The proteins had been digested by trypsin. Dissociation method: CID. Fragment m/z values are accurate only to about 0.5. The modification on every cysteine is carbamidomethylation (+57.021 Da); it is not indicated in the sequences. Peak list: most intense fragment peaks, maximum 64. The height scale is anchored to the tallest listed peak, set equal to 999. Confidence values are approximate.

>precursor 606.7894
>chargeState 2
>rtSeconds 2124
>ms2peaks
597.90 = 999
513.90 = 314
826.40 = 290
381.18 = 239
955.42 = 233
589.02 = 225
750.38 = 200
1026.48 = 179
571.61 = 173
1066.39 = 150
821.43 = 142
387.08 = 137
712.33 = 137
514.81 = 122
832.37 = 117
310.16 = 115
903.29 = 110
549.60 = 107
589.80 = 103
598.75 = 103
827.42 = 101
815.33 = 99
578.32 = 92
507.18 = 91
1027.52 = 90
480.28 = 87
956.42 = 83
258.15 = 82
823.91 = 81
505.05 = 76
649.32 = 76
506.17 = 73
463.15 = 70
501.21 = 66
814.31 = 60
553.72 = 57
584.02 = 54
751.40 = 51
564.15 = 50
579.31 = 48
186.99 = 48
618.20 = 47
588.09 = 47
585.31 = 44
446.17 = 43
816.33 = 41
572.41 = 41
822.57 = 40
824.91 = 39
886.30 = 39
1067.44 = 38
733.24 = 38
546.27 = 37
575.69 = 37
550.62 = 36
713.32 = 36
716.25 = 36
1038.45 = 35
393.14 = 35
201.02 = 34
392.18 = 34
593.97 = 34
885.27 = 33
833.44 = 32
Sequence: GGNYATAANFAR
Match confidence: 99%
Precursor mass error: -3.4 ppm; Intensity explained: 31%; Bond coverage: 7 of 11; Measured neutral mass: 1211.564 Da; Residues whose order the peaks leave open: G1-Y4, F10-A11
Peak labels:
- 201.02: a3
- 392.18: b4
- 393.14: y3
- 446.17: b5-NH3
- 463.15: b5
- 507.18: y4
- 546.27: b6-H2O
- 564.15: b6
- 578.32: y5
- 597.90: p-H2O²⁺
- 618.20: b7-NH3
- 649.32: y6
- 750.38: y7
- 751.40: y7 13C
- 821.43: y8
- 822.57: y8 13C
- 1038.45: b11